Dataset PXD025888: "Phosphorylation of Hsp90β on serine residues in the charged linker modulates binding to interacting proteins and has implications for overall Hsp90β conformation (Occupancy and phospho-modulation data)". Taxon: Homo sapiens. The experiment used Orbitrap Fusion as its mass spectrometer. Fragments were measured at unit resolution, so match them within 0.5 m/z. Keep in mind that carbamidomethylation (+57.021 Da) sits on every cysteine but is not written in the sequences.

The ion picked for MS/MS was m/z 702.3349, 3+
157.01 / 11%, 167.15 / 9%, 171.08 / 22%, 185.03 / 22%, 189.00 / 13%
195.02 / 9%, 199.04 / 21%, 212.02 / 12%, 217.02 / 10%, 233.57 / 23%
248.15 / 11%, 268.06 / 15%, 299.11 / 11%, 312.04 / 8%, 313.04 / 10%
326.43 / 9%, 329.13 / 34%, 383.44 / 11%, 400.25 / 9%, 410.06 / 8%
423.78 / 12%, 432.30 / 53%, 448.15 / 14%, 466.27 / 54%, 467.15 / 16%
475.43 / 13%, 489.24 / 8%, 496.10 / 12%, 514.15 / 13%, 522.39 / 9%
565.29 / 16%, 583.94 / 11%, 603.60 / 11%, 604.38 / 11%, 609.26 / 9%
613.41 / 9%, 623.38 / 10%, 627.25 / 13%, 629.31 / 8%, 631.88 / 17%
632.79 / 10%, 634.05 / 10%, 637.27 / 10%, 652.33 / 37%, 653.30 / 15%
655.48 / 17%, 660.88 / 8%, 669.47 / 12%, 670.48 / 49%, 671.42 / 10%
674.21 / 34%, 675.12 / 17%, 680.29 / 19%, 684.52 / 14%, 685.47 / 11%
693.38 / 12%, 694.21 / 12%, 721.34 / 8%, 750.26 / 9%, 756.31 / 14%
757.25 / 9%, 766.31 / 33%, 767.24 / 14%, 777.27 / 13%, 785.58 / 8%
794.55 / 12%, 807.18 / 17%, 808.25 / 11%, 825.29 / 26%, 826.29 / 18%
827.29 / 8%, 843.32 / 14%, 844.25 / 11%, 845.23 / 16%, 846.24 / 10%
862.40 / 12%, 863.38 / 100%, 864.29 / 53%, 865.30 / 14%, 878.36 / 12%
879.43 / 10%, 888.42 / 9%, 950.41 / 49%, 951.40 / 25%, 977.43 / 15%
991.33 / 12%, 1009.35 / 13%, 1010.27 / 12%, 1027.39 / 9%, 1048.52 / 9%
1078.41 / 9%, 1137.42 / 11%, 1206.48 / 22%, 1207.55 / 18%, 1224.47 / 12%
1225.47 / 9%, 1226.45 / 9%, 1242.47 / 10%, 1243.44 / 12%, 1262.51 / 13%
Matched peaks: 185.03 y1 | 329.13 y3 | 466.27 y4 | 565.29 y5 | 652.33 y6 | 766.31 y7 | 863.38 y8 | 432.30 y8²⁺ | 950.41 y9 | 1078.41 y10 | 1262.51 y12 | 631.88 y12²⁺ | 794.55 y15²⁺ | 888.42 y17²⁺ | 217.02 b2 | 756.31 b7 | 843.32 b8 | 1027.39 b10 | 514.15 b10²⁺ | 1242.47 b12 | 670.48 b13²⁺ | 448.15 y4-H2O | 199.04 b2-H2O | 637.27 b6-H2O | 825.29 b8-H2O | 1224.47 b12-H2O | 189.00 a2 | 627.25 a6 | 467.15 y4 isotope | 653.30 y6 isotope | 757.25 b7 isotope | 767.24 y7 isotope | 864.29 y8 isotope | 951.40 y9 isotope | 1225.47 b12-H2O isotope
Call: ESLSTHTSPSQSPNSVHGSR[+10.0083]
P(correct): 99%
Chemical formula: C78[13C]6H135N25[15N]4O34
Monoisotopic mass: 2103.9809 Da
Mass error: +0.9 ppm
Share of listed intensity explained: 51%
Bond coverage: 14 of 19
Protein match: Rabenosyn-5 (RBSN, Q9H1K0)
Position in protein: 208-227
Species: Homo sapiens
Order taken from the database: E1-S2, S4-T5, H6-T7, P9-S10, G18-S19